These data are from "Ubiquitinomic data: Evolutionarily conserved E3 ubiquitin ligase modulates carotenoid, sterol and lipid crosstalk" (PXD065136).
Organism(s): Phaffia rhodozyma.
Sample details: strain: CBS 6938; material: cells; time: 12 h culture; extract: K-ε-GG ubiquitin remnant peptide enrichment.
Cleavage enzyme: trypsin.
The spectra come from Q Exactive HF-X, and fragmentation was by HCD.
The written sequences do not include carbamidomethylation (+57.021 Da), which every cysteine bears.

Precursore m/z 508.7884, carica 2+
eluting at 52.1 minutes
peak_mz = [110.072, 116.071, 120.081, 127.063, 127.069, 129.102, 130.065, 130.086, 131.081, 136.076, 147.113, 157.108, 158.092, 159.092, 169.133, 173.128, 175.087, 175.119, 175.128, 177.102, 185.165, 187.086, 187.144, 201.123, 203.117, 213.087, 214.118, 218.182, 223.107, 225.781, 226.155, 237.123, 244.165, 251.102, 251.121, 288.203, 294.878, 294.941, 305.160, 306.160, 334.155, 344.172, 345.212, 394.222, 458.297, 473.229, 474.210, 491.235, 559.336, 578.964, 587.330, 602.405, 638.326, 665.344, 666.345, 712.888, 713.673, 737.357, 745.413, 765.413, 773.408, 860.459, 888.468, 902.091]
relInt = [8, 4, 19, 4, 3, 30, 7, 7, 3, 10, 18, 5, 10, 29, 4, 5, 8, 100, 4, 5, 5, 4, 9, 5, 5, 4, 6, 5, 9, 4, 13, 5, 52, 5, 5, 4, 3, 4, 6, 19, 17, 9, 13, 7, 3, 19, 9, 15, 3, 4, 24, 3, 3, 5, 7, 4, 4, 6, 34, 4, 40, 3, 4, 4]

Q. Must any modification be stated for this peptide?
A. None.

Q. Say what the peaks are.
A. 147.113 y1, 244.165 y2, 860.459 y7, 587.330 b5, 773.408 b6, 129.102 y1-H2O, 130.086 y1-NH3, 226.155 y2-H2O, 559.336 a5, 745.413 a6, 136.076 immonium Y, 159.092 immonium W

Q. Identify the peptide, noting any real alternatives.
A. RPGLYWPK, 0.95

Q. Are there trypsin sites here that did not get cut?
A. No, none.

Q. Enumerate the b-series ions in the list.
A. b5 and b6.

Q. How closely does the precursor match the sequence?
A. Calculation gives m/z 508.7874, hence an error of +1.9 ppm.